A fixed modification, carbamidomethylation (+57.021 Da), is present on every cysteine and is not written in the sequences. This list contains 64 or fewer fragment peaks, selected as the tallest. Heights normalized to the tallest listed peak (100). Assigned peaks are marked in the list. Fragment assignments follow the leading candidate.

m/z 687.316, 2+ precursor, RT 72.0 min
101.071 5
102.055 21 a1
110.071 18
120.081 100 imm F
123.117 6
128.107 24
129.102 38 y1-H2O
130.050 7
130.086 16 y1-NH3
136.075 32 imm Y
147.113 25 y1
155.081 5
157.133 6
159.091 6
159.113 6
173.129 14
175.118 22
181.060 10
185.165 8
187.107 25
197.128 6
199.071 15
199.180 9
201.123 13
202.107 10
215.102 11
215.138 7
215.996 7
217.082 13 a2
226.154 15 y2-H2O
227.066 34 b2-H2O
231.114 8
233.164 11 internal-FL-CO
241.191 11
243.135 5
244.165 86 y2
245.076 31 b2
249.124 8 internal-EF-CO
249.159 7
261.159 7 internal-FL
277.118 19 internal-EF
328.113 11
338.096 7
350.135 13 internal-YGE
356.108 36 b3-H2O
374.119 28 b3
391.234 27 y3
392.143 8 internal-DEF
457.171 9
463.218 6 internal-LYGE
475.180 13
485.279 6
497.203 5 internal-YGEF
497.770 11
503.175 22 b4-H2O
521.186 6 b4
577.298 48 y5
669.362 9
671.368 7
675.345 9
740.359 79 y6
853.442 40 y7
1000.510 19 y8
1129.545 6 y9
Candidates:
1) EDEFLYGEFPK (prob. 99%)
From protein: Lactase/phlorizin hydrolase (Lct, F8VPT3)
Position in protein: 1373-1383
Organism: Mus musculus
Measured neutral mass: 1372.617 Da

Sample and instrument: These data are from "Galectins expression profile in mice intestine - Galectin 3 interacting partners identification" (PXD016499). The analysed material came from Mus musculus. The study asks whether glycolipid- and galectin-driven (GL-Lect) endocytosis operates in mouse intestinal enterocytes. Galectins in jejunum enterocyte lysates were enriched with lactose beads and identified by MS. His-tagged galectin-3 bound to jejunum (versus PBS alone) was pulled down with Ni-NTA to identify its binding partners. Jejunum enterocyte lysates (Triton X-100/NP40); lactose-agarose pull-down with on-bead trypsin/LysC digestion, or Gal3-His Ni-NTA pull-down, SDS-PAGE band, in-gel digestion, StageTip desalting; nanoLC-MS/MS on Q Exactive HF-X or Orbitrap Fusion. Sample conditions: strain: C57BL/6; material: jejunum enterocytes. The digesting enzyme was trypsin. Fragmentation was done with HCD.